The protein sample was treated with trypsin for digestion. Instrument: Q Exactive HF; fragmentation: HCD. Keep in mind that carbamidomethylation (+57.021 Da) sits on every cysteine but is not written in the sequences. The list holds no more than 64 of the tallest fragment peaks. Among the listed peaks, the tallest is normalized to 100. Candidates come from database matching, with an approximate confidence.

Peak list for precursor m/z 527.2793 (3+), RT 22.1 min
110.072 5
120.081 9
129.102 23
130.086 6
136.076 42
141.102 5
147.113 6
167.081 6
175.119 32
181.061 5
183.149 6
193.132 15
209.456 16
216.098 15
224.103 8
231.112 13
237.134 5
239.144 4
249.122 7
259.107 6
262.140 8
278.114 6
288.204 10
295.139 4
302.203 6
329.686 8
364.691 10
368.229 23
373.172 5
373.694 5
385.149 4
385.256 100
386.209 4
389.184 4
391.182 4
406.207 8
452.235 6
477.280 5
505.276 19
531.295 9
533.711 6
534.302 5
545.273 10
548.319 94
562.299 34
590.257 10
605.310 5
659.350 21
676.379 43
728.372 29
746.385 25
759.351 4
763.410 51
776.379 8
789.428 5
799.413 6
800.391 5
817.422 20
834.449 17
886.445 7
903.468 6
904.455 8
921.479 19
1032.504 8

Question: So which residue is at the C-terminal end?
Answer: That is arginine (R).

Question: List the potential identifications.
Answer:
1. KYNVGPSASQYPLR: secure, 99%

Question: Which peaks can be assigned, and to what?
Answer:
y1: 175.119
y2: 288.204
y3: 385.256
y3 2+: 193.132
y4: 548.319
y5: 676.379
y6: 763.410
y7: 834.449
y8: 921.479
b3: 406.207
b4: 505.276
b5: 562.299
b6: 659.350
b7: 746.385
b7 2+: 373.694
b8: 817.422
b9: 904.455
b10: 1032.504
y3-NH3: 368.229
y4-NH3: 531.295
y8-H2O: 903.468
y8-H2O 2+: 452.235
b3-NH3: 389.184
b5-NH3: 545.273
b7-H2O: 728.372
b7-H2O 2+: 364.691
b8-H2O: 799.413
b8-NH3: 800.391
b9-H2O: 886.445
a4: 477.280
a5: 534.302
a8: 789.428
SQ internal: 216.098
YN internal: 278.114
imm Y: 136.076

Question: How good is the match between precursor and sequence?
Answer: Referenced to the computed m/z of 527.2791, the error is +0.4 ppm.